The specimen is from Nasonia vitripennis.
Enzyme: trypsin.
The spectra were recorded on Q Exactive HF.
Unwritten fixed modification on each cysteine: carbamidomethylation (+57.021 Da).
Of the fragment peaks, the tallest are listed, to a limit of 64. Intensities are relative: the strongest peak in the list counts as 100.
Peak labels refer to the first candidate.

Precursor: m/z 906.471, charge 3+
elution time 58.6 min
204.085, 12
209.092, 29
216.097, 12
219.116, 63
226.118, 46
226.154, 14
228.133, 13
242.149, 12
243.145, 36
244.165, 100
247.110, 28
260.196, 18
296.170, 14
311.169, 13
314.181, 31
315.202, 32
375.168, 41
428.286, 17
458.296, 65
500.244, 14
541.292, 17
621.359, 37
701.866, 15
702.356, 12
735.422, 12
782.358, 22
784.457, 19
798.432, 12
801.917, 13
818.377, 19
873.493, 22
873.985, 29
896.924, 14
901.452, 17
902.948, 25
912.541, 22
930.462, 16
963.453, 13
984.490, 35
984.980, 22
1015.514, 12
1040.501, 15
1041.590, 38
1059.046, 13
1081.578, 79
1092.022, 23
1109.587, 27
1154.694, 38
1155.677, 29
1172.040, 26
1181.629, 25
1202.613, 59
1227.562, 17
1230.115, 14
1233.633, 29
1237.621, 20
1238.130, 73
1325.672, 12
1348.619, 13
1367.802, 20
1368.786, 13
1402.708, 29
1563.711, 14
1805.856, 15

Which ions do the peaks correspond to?
226.118 b2-NH3, 226.154 y2-H2O, 228.133 int. NL, 243.145 b2, 244.165 y2, 296.170 b3-H2O, 314.181 b3, 315.202 y3, 428.286 y4, 500.244 b5, 782.358 b14 2+, 784.457 y7, 818.377 b8-NH3, 912.541 y8, 963.453 b9, 1041.590 y9, 1059.046 y18 2+, 1109.587 y19 2+, 1154.694 y10, 1202.613 y21 2+, 1237.621 b22 2+, 1238.130 y22 2+, 1367.802 y12, 1563.711 b14, 1805.856 b16

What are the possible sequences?
- NKAGETSFQCNLNVIEKEQVLAPK [confident]

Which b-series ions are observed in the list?
b2, b3, b5, b9, b14, b16 and b22.

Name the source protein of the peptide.
Titin (A0A7M7QQV0), residues 437 to 460 (not unique: other genes encoding it, 8).

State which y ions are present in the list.
y2, y3, y4, y7, y8, y9, y10, y12, y18, y19, y21 and y22.